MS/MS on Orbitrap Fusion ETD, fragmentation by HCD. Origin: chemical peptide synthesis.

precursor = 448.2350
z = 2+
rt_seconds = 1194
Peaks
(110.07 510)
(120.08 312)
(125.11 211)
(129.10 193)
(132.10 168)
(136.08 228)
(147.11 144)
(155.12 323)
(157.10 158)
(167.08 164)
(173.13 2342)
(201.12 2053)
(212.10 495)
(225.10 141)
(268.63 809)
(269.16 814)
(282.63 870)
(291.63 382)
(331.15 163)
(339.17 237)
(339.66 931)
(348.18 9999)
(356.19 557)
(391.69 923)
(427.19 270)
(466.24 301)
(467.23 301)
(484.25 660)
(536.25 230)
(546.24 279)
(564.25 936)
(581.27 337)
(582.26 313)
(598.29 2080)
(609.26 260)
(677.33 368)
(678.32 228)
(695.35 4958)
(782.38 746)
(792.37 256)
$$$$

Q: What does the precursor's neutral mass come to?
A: The calculation (m/z − 1.00728) × 2 returns 894.455 Da.

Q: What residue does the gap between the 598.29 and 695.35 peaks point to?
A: The observed gap, 97.06, agrees with the residue mass of proline (P), 97.05.

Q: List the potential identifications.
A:
#1 LSPNQSHL (prob. 0.99)

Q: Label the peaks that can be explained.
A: 110.07 is H immonium, 132.10 is y(1), 173.13 is a(2), 201.12 is b(2), 212.10 is PN internal, 225.10 is SH internal, 269.16 is y(2), 339.17 is y(6)-H2O²⁺, 339.66 is y(6)-NH3²⁺, 348.18 is y(6)²⁺, 356.19 is y(3), 391.69 is y(7)²⁺, 427.19 is SPNQ internal, 466.24 is y(4)-H2O, 467.23 is y(4)-NH3, 484.25 is y(4), 564.25 is PNQSH internal, 581.27 is y(5)-NH3, 598.29 is y(5), 677.33 is y(6)-H2O, 678.32 is y(6)-NH3, 695.35 is y(6), 782.38 is y(7)